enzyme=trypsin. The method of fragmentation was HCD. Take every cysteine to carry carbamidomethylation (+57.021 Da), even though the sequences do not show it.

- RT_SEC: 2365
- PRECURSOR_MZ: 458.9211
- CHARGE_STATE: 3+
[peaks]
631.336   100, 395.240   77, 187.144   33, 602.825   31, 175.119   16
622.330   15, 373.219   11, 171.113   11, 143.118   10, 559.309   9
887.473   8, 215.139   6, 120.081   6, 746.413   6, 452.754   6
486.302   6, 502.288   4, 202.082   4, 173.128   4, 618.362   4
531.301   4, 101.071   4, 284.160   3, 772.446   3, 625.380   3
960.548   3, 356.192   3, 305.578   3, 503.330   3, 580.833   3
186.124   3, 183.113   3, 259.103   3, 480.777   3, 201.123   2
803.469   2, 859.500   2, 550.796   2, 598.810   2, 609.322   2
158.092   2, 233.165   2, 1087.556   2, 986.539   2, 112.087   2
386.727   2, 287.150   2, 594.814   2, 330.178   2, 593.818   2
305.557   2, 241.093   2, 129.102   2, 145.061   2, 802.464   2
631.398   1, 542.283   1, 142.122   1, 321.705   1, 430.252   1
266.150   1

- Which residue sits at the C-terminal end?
  The residue is arginine (R).

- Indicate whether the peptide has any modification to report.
  No, nothing to report.

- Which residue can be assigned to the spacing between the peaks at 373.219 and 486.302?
  The spacing comes out at 113.083. That corresponds to leucine or isoleucine (L/I), residue mass 113.084.

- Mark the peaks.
  175.119 y1, 373.219 y3, 486.302 y4, 321.705 y5^2+, 395.240 y6^2+, 452.754 y7^2+, 502.288 y8^2+, 559.309 y9^2+, 602.825 y10^2+, 631.336 y11^2+, 171.113 b2, 158.092 y1-17, 356.192 y3-17, 625.380 y5-17, 772.446 y6-17, 386.727 y6-17^2+, 887.473 y7-17, 986.539 y8-17, 550.796 y9-17^2+, 593.818 y10-18^2+, 622.330 y11-18^2+, 143.118 a2, 145.061 internal GS, 202.082 internal SN, 241.093 internal GSN-18, 259.103 internal GSN, 112.087 imm R-17, 120.081 imm F

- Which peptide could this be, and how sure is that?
  * LGSNVDFRIPTR (confidence 0.99)

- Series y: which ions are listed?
  y1, y3, y4, y5, y6, y7, y8, y9, y10 and y11.

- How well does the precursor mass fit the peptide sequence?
  The calculated m/z equals 458.9211; accordingly, the error equals -0.1 ppm.

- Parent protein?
  Collagen alpha-1(IX) chain (Col9a1, Q05722), residues 89 to 100.

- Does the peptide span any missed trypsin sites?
  The missed-cleavage count is 1, with no cut after R8.